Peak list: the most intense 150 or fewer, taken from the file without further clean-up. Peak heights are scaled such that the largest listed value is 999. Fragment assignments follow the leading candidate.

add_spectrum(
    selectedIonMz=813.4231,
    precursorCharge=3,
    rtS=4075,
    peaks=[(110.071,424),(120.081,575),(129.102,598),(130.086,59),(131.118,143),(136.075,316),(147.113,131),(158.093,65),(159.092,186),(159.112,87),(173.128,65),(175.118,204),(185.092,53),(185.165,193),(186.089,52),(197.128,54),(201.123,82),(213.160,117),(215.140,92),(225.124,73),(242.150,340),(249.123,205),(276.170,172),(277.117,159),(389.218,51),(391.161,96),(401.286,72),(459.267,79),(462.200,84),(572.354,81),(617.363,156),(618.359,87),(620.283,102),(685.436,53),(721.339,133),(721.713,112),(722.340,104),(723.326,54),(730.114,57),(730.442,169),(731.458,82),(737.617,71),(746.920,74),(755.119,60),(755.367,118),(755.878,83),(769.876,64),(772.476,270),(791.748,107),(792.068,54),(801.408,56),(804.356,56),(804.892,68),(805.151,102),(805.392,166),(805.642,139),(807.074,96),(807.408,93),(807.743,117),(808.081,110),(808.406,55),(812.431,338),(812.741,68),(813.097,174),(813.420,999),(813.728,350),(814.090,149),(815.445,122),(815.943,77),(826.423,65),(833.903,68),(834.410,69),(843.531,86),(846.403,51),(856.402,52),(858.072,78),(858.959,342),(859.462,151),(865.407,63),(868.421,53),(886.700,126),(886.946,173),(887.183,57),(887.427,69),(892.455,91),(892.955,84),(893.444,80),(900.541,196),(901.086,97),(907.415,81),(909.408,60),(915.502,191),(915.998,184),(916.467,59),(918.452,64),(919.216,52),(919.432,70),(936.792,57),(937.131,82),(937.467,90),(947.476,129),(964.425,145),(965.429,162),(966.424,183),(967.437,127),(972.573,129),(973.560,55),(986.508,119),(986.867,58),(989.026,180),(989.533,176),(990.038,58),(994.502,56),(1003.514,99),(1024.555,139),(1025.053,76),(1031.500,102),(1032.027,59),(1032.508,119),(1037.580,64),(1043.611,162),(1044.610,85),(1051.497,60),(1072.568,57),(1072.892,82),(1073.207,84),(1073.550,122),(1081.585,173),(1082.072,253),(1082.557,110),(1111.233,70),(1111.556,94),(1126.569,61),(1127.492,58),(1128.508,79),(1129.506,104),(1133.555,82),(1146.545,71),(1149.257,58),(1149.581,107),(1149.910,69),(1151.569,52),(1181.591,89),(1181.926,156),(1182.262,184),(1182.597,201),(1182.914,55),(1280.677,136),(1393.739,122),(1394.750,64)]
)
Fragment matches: y1 +R = 175.118, y4 +GNI = 459.267, y5 +L = 572.354, y6 +L = 685.436, y7 +S = 772.476, y8 +Q = 900.541, y9 +H = 1037.580, y11 +S(fo)Q = 1280.677, y12 +I = 1393.739, y13++ +V = 746.920, y14++ +H = 815.445, y15++ +S = 858.959, y16++ +L = 915.502, y17++ +F = 989.026, y18++ +A = 1024.555, y19++ +N = 1081.585, b2 +FE = 277.117, b3 +N = 391.161, b4 +A = 462.200, b13++ = 769.876, b14++ +Q = 833.903, y1-NH3 = 158.093, y19-H2O++ = 1072.568, b15-H2O++ = 868.421, a2 = 249.123, precursor+++ = 813.420, H immonium = 110.071, F immonium = 120.081, y14++ iso1 = 815.943, b14++ iso1 = 834.410, y15++ iso1 = 859.462, y16++ iso1 = 915.998, y17++ iso1 = 989.533, y17++ iso2 = 990.038, y18++ iso1 = 1025.053, y12 iso1 = 1394.750
Best match: FENAFLSHVIS(fo)QHQSLLGNIR (confidence 0.85)
PTMs: formylation on S11
Error: -1.1 ppm
Intensity explained: 33%
Bonds covered: 16 of 20
Source protein: ATP synthase F(1) complex subunit alpha, mitochondrial (Atp5f1a, Q03265)
Position in protein: 507-527
Taxon: Mus musculus
Observed mass: 2437.247 Da
Order taken from the database: F1-E2, S11-Q12, G18-I20

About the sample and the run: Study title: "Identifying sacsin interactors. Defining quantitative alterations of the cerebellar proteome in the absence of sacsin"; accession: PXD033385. Organisms in this study: Homo sapiens and Mus musculus. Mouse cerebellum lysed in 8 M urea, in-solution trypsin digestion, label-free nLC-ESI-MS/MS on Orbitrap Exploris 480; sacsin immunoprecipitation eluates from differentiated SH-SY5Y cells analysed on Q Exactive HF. Conditions of this sample: strain: C57BL/6; material: cerebellum; genotype: Sacs knockout; extract: whole tissue lysate (8 M urea); method: Orbitrap Exploris 480. Digestion of the proteins employed trypsin. Fragmentation method: HCD.